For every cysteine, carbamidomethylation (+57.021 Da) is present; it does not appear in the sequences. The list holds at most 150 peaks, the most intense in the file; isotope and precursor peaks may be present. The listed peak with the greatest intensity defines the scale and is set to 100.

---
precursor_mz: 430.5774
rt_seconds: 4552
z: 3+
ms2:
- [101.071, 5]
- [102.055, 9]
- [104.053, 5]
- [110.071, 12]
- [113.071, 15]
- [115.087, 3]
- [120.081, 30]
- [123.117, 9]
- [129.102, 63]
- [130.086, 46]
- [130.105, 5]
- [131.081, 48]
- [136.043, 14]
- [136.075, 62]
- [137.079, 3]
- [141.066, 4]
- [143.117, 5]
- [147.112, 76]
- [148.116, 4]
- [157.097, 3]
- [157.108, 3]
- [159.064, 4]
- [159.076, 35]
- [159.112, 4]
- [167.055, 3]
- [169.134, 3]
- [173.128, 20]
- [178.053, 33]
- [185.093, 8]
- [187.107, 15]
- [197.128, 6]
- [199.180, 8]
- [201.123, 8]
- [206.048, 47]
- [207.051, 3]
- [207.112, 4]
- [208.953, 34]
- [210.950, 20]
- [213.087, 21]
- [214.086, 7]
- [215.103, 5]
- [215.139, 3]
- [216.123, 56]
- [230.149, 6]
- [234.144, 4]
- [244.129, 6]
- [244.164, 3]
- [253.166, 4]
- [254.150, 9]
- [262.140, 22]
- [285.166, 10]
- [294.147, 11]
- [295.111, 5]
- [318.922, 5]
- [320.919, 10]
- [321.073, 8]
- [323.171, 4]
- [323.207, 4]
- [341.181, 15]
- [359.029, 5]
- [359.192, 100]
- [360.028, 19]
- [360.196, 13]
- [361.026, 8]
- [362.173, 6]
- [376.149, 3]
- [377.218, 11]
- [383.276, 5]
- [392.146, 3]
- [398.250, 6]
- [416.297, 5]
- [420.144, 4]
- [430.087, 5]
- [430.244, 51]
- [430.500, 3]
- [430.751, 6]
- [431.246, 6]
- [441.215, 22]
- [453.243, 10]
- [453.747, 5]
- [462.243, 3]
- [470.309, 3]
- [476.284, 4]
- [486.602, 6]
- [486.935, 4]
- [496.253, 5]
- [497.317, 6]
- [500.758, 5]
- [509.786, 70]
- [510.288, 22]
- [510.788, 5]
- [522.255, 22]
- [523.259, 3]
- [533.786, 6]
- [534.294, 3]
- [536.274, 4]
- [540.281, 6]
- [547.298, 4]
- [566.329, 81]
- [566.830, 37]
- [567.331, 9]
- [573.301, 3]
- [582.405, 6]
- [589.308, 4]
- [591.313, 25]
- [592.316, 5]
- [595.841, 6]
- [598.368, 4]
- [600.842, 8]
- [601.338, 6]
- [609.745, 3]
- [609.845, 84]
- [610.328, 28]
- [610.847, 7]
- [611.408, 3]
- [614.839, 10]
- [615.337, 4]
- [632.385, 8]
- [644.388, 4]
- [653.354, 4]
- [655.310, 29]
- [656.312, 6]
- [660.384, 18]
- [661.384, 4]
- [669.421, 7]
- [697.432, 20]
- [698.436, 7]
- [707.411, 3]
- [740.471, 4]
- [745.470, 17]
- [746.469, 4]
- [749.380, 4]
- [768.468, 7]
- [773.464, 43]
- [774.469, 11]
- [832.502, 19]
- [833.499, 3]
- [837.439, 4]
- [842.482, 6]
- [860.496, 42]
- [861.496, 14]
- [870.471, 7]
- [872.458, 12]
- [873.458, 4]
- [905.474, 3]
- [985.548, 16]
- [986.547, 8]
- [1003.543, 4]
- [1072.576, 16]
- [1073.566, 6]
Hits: {"ASLLRAGVYPDK": "99%"}
Modifications: none
Formula: C58H96N16O17
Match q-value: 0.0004
Source protein: Dynamin-3 (DNM3, Q9UQ16)
Position in protein: 624-635
Neutral mass: 1288.710 Da
Residues whose order the peaks leave open: A6-V8
Peak identities: 129.102 = y1-H2O, 130.086 = y1-NH3, 130.105 = y1-H2O isotope, 131.081 = a2, 136.075 = imm. Y, 137.079 = imm. Y isotope, 141.066 = b2-H2O, 147.112 = y1, 148.116 = y1 isotope, 157.097 = internal GV, 159.076 = b2, 173.128 = internal SL-CO, 185.093 = internal PD-CO, 201.123 = internal SL, 213.087 = internal PD, 244.129 = y2-H2O, 244.164 = a3, 254.150 = b3-H2O, 262.140 = y2, 285.166 = internal RAG, 341.181 = y3-H2O, 359.192 = y3, 360.196 = y3 isotope, 376.149 = internal YPD, 383.276 = internal LLR, 398.250 = internal LRAG, 453.243 = y8 2+, 453.747 = y8 2+ isotope, 470.309 = internal SLLR, 509.786 = y9 2+, 510.288 = y9 2+ isotope, 510.788 = y9 2+ 2nd isotope, 522.255 = y4, 523.259 = y4 isotope, 566.329 = y10 2+, 566.830 = y10 2+ isotope, 567.331 = y10 2+ 2nd isotope, 600.842 = y11-H2O 2+, 601.338 = y11-H2O 2+ isotope, 609.845 = y11 2+, 749.380 = y7, 768.468 = b8, 905.474 = y8

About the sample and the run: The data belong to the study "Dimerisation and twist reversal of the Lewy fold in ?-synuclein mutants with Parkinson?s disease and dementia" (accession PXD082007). The sample originates from Homo sapiens. Recorded for this sample: material: brain; extract: sarkosyl-insoluble fraction; method: label-free LC-MS/MS, Q Exactive Plus. Protein cleavage by trypsin. Frag. method: HCD.